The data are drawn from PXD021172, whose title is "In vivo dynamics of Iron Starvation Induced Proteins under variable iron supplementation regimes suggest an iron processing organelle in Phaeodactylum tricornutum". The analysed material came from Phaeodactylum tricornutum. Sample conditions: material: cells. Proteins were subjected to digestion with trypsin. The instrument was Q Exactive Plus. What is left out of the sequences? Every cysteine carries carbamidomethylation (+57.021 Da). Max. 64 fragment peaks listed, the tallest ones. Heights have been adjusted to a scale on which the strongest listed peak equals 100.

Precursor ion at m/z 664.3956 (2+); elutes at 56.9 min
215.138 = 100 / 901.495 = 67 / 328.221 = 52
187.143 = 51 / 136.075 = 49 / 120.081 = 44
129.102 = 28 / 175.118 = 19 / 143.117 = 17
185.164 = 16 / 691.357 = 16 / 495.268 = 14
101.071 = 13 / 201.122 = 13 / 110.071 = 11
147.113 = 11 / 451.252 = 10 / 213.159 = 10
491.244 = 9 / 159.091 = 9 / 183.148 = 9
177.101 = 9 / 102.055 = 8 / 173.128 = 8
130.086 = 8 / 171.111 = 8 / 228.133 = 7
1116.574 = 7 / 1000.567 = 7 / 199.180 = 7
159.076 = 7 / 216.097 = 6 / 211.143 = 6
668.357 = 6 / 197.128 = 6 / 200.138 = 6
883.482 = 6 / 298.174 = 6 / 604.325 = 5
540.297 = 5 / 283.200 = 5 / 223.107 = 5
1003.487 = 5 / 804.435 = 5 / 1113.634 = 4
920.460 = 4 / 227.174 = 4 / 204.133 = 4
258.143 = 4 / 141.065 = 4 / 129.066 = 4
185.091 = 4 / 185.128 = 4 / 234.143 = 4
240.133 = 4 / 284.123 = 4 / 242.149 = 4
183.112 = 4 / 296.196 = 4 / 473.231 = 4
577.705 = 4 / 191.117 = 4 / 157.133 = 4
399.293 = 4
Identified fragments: 215.138 b2, 901.495 y8, 328.221 b3, 187.143 a2, 129.102 y1-H2O, 185.164 internal-LV-CO, 691.357 y6, 101.071 Imm-Q, 201.122 internal-LS, 147.113 y1, 451.252 y8^2, 213.159 internal-LV, 491.244 y4, 183.148 internal-PL-CO, 102.055 Imm-E, 173.128 internal-LS-CO, 130.086 y1-NH3, 1000.567 y9, 199.180 internal-LL-CO, 216.097 internal-QS, 211.143 internal-PL, 668.357 internal-PLSIEQ, 197.128 b2-H2O, 883.482 y8-H2O, 298.174 internal-PLS, 604.325 y5, 540.297 internal-PLSIE, 804.435 y7, 1113.634 y10, 227.174 internal-LL, 234.143 y2, 183.112 internal-LS-H2O, 473.231 y4-H2O
Peptide call: TLLVPLSIEQSK (confidence 99%)
Calculated monoisotopic mass: 1326.7759 Da
Mass error: +0.6 ppm
Intensity explained: 65%
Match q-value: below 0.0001
Source protein: Membrane insertase YidC/Oxa/ALB C-terminal domain-containing protein (Albino3, B7G144)
Organism: Phaeodactylum tricornutum